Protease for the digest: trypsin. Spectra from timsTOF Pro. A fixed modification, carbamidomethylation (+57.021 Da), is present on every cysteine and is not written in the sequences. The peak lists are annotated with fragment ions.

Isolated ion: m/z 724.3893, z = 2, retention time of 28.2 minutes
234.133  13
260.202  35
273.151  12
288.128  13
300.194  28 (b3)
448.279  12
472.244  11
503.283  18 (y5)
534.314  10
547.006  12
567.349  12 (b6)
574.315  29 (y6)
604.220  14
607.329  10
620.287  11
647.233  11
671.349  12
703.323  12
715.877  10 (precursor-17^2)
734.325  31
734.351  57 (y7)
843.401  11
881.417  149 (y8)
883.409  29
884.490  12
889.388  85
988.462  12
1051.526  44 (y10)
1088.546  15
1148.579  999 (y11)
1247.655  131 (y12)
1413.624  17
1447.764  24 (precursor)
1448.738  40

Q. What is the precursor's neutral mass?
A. The expression (m/z − 1.00728) × 2 evaluates to 1446.764 Da.

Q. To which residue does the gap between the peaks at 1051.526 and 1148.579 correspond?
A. gap=97.053; residue=proline (P); residue mass=97.053

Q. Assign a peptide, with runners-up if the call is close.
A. SLVPGIFCAGADLK
Chance of being right: 0.99

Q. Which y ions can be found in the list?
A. y5, y6, y7, y8, y10, y11 and y12.

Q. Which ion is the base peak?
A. It is y11 at m/z 1148.579: the last 11 residues (PGIFCAGADLK), charge 1+.

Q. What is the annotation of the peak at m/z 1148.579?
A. That's y11 at m/z 1148.579, in other words the last 11 residues (PGIFCAGADLK), charge 1+.

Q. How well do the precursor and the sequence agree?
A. Error +6.9 ppm vs. calculated m/z 724.3843.